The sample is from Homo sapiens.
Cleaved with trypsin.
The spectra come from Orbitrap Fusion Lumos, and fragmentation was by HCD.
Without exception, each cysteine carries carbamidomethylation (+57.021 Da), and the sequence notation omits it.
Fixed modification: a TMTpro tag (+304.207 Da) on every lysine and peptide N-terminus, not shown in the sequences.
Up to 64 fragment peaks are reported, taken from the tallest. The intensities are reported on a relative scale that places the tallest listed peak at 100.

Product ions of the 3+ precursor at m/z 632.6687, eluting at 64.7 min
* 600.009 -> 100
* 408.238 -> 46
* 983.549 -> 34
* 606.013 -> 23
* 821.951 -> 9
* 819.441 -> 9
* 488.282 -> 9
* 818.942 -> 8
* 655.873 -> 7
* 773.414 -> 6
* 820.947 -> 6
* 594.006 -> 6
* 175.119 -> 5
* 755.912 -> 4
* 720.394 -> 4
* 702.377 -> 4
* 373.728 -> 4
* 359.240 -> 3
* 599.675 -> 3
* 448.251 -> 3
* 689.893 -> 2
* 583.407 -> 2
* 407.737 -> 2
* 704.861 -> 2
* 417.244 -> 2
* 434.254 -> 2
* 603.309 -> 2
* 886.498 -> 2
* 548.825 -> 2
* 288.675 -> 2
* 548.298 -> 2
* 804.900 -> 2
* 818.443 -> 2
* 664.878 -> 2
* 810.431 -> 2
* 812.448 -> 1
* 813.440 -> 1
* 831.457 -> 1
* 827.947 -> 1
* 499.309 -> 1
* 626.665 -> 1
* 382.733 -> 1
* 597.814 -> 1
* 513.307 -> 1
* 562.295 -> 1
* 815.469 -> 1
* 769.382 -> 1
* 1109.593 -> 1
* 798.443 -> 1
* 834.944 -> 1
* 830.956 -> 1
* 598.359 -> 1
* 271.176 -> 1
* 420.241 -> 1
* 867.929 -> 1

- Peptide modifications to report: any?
  Yes, it bears phosphorylation on S5.

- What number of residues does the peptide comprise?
  Residue count: 14.

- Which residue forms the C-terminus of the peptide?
  R, arginine.

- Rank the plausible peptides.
  DRLGS(+79.97)PLAVDEALR
Confidence in the match: very high, 99%
Alternative assignments: none close

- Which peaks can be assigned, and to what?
  175.119 -> y1, 271.176 -> y2-NH3, 288.675 -> b2(2+), 359.240 -> y3, 373.728 -> b4(2+), 408.238 -> b5-H3PO4(2+), 420.241 -> b1, 488.282 -> y4, 513.307 -> b7-H3PO4(2+), 548.825 -> b8-H3PO4(2+), 562.295 -> b7(2+), 597.814 -> b8(2+), 598.359 -> b9-H3PO4(2+), 600.009 -> parent-H3PO4(3+), 603.309 -> y5, 626.665 -> parent-H2O(3+), 655.873 -> b10-H3PO4(2+), 689.893 -> y13-H3PO4(2+), 702.377 -> y6, 704.861 -> b10(2+), 720.394 -> b11-H3PO4(2+), 755.912 -> b12-H3PO4(2+), 769.382 -> b11(2+), 773.414 -> y7, 804.900 -> b12(2+), 812.448 -> b13-H3PO4(2+), 815.469 -> b5-H3PO4, 886.498 -> y8, 983.549 -> y9, 1109.593 -> y11-H3PO4

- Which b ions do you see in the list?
  b1, b2, b4, b7, b8, b10, b11 and b12.